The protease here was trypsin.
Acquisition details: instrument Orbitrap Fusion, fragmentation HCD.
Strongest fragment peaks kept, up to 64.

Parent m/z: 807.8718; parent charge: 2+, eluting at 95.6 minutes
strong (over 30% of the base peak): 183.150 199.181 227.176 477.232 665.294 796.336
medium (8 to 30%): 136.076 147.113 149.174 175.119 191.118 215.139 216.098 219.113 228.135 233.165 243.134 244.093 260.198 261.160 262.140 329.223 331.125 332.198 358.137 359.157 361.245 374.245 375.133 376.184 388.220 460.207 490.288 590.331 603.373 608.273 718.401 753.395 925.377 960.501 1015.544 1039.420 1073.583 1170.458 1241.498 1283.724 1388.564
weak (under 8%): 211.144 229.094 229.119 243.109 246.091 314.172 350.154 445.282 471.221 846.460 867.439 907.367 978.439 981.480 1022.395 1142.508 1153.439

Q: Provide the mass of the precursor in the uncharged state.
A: First m/z − 1.00728, then × 2: 1613.729 Da.

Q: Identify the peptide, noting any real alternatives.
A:
* ILFAMNEMGMTNDK 0.99

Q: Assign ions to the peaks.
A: y1 (147.11) | int FA-CO (191.12) | a2 (199.18) | int TN (216.10) | int FA (219.11) | b2 (227.18) | int LF-CO (233.17) | int NE (244.09) | int MN (246.09) | int LF (261.16) | y2 (262.14) | int TND (331.13) | int LFA (332.20) | int FAM (350.15) | y3-NH3 (359.16) | b3 (374.25) | int MNE (375.13) | y3 (376.18) | b4 (445.28) | y4-NH3 (460.21) | y4 (477.23) | y5 (608.27) | y6 (665.29) | y7 (796.34) | y8-H2O (907.37) | y8 (925.38) | y9-NH3 (1022.40) | y9 (1039.42) | y10-NH3 (1153.44) | y10 (1170.46) | y11 (1241.50) | y12 (1388.56)